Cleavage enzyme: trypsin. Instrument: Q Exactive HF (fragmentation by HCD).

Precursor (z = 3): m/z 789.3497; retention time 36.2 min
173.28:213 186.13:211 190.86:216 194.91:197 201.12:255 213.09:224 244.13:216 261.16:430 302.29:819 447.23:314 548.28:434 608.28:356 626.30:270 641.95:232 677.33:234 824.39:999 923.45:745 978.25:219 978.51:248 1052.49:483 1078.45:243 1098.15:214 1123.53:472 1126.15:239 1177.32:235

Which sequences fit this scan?
1. EVLHM[Oxidation]PEDEM[Oxidation]AEVFETWNK | 99%

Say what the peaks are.
201.12 a2; 244.13 y2-NH3; 261.16 y2; 447.23 y3; 548.28 y4; 608.28 b5-H2O; 626.30 b5; 677.33 y5; 824.39 y6; 923.45 y7; 1052.49 y8; 1078.45 b9-H2O; 1123.53 y9

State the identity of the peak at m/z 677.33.
The ion y5 accounts for m/z 677.33: the last 5 residues (ETWNK), charge 1+.